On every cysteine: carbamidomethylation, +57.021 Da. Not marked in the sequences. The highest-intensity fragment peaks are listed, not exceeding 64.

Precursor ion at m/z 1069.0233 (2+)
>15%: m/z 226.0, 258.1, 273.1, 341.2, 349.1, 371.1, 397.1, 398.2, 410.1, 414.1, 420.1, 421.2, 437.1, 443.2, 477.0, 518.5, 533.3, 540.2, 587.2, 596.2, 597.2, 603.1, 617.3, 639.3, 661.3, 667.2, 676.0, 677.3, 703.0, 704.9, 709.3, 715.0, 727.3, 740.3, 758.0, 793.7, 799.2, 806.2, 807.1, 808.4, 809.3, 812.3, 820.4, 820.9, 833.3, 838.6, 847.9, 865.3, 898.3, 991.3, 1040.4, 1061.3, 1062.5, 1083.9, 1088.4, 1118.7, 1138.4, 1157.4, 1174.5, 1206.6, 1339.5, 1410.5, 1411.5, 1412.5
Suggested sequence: LGEAAATIANSSQDFQIASDK
Reliability: fairly high
Calculated mass: 2136.0335 Da | Explained intensity: 31% | Cleavages seen: 9 of 20 | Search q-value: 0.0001 | From protein: MotA/TolQ/ExbB proton channel domain-containing protein (Tery_2737, Q111A3) | Protein positions: 272-292 | Precursor neutral mass: 2136.032 Da
Explained peaks:
808.4 y7
349.1 y3
1138.4 y10
1410.5 y13
709.3 b8-H2O
420.1 y4
533.3 y5
809.3 y7 isotope
1339.5 y12
727.3 b8
414.1 a5
661.3 y6
596.2 b7-H2O
1411.5 y13 isotope
371.1 b4

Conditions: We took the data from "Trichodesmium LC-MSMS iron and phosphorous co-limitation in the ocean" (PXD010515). The sample material stems from Trichodesmium erythraeum IMS101. Proteins extracted, embedded in polyacrylamide tube gel, reduced, alkylated, trypsin digested, peptides extracted; label-free LC-MS/MS on Orbitrap Fusion. Sample conditions: strain: IMS101. Peptides were generated by digestion with trypsin. Analysis was carried out on Orbitrap Fusion. Expect fragment mass errors of up to 0.5 m/z.